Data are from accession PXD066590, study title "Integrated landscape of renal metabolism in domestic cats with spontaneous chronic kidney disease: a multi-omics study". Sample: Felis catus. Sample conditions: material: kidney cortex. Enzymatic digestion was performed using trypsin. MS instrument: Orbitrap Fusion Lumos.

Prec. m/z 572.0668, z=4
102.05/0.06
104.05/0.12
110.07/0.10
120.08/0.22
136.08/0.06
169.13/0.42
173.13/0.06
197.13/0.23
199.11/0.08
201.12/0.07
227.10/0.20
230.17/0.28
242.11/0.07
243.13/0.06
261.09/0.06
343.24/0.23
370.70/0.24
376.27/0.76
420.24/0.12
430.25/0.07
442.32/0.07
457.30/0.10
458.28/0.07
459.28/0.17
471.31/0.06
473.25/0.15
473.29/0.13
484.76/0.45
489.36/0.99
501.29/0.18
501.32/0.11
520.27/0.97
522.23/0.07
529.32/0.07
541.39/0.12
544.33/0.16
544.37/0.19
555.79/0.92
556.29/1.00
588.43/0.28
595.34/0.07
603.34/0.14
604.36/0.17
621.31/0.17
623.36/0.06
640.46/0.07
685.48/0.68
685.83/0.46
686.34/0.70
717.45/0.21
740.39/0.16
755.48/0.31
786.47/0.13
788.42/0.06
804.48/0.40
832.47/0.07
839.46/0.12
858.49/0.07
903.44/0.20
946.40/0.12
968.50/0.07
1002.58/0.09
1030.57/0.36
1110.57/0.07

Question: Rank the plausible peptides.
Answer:
1. [+229.1629]-IMEHVEAAMEMVPVLK[+229.1629] | 99%

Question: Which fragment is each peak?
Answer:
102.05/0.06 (Imm-E)
104.05/0.12 (Imm-M)
110.07/0.10 (Imm-H)
120.08/0.22 (?)
136.08/0.06 (?)
169.13/0.42 (VP-CO internal)
173.13/0.06 (?)
197.13/0.23 (VP internal)
199.11/0.08 (?)
201.12/0.07 (?)
227.10/0.20 (?)
230.17/0.28 (intact tag)
242.11/0.07 (?)
243.13/0.06 (?)
261.09/0.06 (ME internal)
343.24/0.23 (y4^2+)
370.70/0.24 (b4^2+)
376.27/0.76 (y1)
420.24/0.12 (b5^2+)
430.25/0.07 (?)
442.32/0.07 (?)
457.30/0.10 (?)
458.28/0.07 (?)
459.28/0.17 (?)
471.31/0.06 (?)
473.25/0.15 (?)
473.29/0.13 (?)
484.76/0.45 (b6^2+)
489.36/0.99 (y2)
501.29/0.18 (?)
501.32/0.11 (?)
520.27/0.97 (b7^2+)
522.23/0.07 (?)
529.32/0.07 (?)
541.39/0.12 (?)
544.33/0.16 (?)
544.37/0.19 (?)
555.79/0.92 (b8^2+)
556.29/1.00 (b8^2+ isotope)
588.43/0.28 (y3)
595.34/0.07 (?)
603.34/0.14 (b3)
604.36/0.17 (?)
621.31/0.17 (b9^2+)
623.36/0.06 (?)
640.46/0.07 (?)
685.48/0.68 (y4)
685.83/0.46 (b10^2+)
686.34/0.70 (b10^2+ isotope)
717.45/0.21 (?)
740.39/0.16 (b4)
755.48/0.31 (?)
786.47/0.13 (?)
788.42/0.06 (?)
804.48/0.40 (?)
832.47/0.07 (?)
839.46/0.12 (b5)
858.49/0.07 (?)
903.44/0.20 (?)
946.40/0.12 (?)
968.50/0.07 (b6)
1002.58/0.09 (?)
1030.57/0.36 (?)
1110.57/0.07 (b8)

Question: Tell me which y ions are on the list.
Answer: y1, y2, y3 and y4.

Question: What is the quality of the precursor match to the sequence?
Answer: The m/z should be 572.0673 in theory, so the error is -0.8 ppm.

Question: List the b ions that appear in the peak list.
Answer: b3, b4, b5, b6, b7, b8, b9 and b10.